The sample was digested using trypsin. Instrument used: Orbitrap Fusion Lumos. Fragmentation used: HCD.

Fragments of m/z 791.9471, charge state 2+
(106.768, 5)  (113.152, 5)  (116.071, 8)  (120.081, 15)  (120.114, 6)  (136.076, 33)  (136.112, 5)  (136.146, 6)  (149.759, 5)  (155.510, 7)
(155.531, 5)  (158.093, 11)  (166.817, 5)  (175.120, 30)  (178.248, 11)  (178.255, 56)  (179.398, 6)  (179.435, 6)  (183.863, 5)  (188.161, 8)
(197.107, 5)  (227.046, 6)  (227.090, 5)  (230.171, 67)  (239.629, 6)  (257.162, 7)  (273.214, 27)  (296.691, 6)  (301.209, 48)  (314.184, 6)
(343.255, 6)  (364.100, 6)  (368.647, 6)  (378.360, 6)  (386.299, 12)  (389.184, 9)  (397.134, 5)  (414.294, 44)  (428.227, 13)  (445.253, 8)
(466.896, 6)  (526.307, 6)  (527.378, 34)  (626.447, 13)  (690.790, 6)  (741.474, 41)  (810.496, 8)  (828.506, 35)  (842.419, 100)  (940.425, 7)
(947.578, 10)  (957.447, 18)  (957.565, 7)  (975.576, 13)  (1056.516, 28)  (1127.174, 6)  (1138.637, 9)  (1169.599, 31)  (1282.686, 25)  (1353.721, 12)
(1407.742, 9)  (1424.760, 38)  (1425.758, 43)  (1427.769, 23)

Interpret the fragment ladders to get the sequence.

Since the precursor at m/z 791.9471 has charge 2+, its neutral mass is 1581.880 Da.

y series, read from the C-terminus, starting from water plus a proton (19.018):
y1 175.120: +156.102 = R
y ion 445.253: +270.133 = a gap consistent with N + R
y ion 842.419: +397.166 = a stretch of undetermined residues
y ion 957.447: +115.028 = D
y ion 1056.516: +99.069 = V
y ion 1169.599: +113.083 = L/I
y ion 1282.686: +113.087 = L/I
MH+ minus the last y ion: 300.20 = A with the terminal +229.16

Beginning at a proton (1.007), read the b ions from the N-terminus:
b1 301.209: +300.202 = A with the terminal +229.16
b2 414.294: +113.085 = L/I
b3 527.378: +113.084 = L/I
b4 626.447: +99.069 = V
b5 741.474: +115.027 = D
b6 828.506: +87.032 = S
b7 975.576: +147.070 = F
b8 1138.637: +163.061 = Y

These steps get as far as [TMT6plex]-ALLVDSFY(270.133 Da)R, leaving the gaps open. Mass does not tell L from I, so L stands for either.

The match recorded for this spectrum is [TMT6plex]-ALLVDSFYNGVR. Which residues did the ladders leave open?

- NGV: calculated 270.133, observed 270.133
Peptide mass: 1581.872 Da (calculated).

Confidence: 0.99
Assignments: 175.120 = y1 | 445.253 = y4 | 842.419 = y7 | 957.447 = y8 | 1056.516 = y9 | 1169.599 = y10 | 1282.686 = y11 | 301.209 = b1 | 414.294 = b2 | 527.378 = b3 | 626.447 = b4 | 741.474 = b5 | 828.506 = b6 | 975.576 = b7 | 1138.637 = b8 | 158.093 = y1-NH3 | 257.162 = y2-NH3 | 314.184 = y3-NH3 | 428.227 = y4-NH3 | 940.425 = y8-NH3 | 810.496 = b6-H2O | 957.565 = b7-H2O | 273.214 = a1 | 386.299 = a2 | 947.578 = a7 | 120.081 = Imm-F | 136.076 = Imm-Y | 230.171 = tag ion